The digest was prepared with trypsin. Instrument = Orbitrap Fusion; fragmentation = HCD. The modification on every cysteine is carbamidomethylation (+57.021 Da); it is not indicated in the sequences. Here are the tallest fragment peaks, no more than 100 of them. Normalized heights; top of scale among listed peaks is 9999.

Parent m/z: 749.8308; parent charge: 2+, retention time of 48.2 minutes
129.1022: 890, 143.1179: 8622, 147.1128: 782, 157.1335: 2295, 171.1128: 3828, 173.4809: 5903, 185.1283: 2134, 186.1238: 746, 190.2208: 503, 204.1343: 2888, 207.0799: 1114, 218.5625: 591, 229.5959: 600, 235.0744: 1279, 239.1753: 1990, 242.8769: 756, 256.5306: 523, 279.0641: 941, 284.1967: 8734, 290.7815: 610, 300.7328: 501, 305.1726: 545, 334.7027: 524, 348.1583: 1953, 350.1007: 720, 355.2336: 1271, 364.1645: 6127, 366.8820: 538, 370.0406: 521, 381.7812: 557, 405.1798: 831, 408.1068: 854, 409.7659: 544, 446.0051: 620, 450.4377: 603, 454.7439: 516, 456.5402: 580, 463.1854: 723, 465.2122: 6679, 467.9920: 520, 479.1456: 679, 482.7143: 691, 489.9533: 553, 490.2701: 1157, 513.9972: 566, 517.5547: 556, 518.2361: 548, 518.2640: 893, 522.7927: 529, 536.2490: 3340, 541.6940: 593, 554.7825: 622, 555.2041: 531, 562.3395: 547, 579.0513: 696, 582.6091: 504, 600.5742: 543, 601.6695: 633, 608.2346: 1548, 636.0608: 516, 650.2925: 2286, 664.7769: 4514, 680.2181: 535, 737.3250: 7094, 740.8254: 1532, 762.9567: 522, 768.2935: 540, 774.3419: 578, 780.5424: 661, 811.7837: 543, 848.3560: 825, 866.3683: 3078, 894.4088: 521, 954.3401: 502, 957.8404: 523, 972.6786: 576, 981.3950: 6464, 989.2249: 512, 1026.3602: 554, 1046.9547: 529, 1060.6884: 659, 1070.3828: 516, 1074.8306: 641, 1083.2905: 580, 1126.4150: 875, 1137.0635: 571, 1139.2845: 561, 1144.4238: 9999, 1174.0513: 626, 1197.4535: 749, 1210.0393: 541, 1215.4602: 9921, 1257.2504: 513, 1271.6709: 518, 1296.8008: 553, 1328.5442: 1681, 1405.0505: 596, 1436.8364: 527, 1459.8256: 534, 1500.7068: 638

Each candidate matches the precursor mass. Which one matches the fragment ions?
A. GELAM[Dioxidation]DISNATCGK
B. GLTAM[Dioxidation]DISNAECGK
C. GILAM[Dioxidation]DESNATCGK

Answer: C
How many b and y ions does each candidate match? 7 for A, 6 for B and 18 for C.

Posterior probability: 90%
Fragment matches: 129.1022 = y(1)-H2O, 143.1179 = a(2), 147.1128 = y(1), 157.1335 = int(LA-CO), 171.1128 = b(2), 185.1283 = int(LA), 186.1238 = y(2)-H2O, 204.1343 = y(2), 207.0799 = int(AM[Dioxidation]-CO), 235.0744 = int(AM[Dioxidation]), 279.0641 = int(M[Dioxidation]D), 284.1967 = b(3), 348.1583 = int(LAM[Dioxidation]), 350.1007 = int(AM[Dioxidation]D), 355.2336 = b(4), 364.1645 = y(3), 408.1068 = int(M[Dioxidation]DE), 463.1854 = int(LAM[Dioxidation]D), 465.2122 = y(4), 479.1456 = int(AM[Dioxidation]DE), 490.2701 = a(5), 518.2361 = y(5)-H2O, 518.2640 = b(5), 536.2490 = y(5), 608.2346 = y(11)++, 650.2925 = y(6), 664.7769 = y(12)++, 737.3250 = y(7), 740.8254 = p-H2O++, 848.3560 = y(8)-H2O, 866.3683 = y(8), 981.3950 = y(9), 1126.4150 = y(10)-H2O, 1144.4238 = y(10), 1197.4535 = y(11)-H2O, 1215.4602 = y(11), 1328.5442 = y(12)